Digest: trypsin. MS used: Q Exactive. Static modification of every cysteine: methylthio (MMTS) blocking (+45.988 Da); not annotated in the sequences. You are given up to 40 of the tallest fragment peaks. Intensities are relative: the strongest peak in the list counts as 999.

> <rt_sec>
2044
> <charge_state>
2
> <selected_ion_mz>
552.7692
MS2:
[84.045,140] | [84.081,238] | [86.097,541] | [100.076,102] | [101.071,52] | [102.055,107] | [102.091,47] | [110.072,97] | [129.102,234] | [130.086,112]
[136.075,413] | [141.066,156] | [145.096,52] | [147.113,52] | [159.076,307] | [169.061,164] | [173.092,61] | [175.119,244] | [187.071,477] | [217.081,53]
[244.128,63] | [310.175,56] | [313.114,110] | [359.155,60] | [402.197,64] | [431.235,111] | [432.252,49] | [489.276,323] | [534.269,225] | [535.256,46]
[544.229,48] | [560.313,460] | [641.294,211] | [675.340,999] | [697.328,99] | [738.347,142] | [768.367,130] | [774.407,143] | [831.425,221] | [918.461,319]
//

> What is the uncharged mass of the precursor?
1103.524 Da [(m/z − 1.00728) × 2].

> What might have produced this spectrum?
GESGVDAGGVTR (prob. 0.99)

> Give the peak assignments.
84.045 is Imm-E-H2O, 102.055 is Imm-E, 159.076 is a2, 169.061 is b2-H2O, 175.119 is y1, 187.071 is b2, 217.081 is ES internal, 244.128 is SGV internal, 313.114 is b4-H2O, 359.155 is SGVD internal, 432.252 is y4, 489.276 is y5, 560.313 is y6, 675.340 is y7, 774.407 is y8, 831.425 is y9, 918.461 is y10

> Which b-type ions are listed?
b2.

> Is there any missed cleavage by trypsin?
Missed cleavages: none.

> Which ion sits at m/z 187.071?
The ion b2 gives the peak at m/z 187.071; it corresponds to the first 2 residues (GE), charge 1+.